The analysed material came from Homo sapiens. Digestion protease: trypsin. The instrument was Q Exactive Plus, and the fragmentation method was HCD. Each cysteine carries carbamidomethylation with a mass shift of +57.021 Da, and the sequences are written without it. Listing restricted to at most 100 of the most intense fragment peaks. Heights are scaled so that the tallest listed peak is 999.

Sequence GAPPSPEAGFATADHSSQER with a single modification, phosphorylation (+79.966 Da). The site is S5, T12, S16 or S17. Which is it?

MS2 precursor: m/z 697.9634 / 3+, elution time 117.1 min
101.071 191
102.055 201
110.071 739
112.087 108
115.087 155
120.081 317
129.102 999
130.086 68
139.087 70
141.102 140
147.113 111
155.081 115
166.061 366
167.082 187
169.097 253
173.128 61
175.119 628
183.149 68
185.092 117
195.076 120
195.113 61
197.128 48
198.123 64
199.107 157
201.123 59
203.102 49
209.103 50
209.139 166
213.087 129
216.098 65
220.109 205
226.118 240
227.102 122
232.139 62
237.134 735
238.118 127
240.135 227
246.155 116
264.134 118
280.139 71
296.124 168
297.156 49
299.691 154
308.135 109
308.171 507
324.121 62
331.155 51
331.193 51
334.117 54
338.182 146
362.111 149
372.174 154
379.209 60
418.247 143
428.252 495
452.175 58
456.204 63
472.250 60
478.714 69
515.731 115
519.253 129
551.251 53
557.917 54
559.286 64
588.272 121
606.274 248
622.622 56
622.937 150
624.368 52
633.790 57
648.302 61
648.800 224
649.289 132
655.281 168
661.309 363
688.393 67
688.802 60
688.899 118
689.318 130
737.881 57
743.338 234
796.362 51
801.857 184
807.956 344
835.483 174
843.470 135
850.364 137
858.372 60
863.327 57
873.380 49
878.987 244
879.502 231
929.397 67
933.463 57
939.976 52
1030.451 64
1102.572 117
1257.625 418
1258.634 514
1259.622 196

site: S5 | peptide: GAPPS[Phospho]PEAGFATADHSSQER. Agreement with y9++ at 515.731, y15++ at 801.857 and y9 at 1030.451 is found for S5 but not for T12. Modification at S5 explains y5 at 606.274, y6 at 743.338 and y15++ at 801.857; modification at S16 does not. Fits S5, not S17: y5 at 606.274, y6 at 743.338 and y15++ at 801.857.

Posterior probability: 99%
Peak annotations: a2 at 101.071; imm(E) at 102.055; imm(H) at 110.071; imm(R-NH3) at 112.087; imm(F) at 120.081; y1 at 175.119; a3 at 198.123; b3 at 226.118; int(PPS[Phospho]) at 362.111; y6++ at 372.174; y8-H2O++ at 456.204; y9++ at 515.731; y4 at 519.253; y10++ at 551.251; y5-H2O at 588.272; y5 at 606.274; y13++ at 688.802; b8-H3PO4 at 689.318; y6 at 743.338; y15++ at 801.857; y7 at 858.372; y8 at 929.397; y9 at 1030.451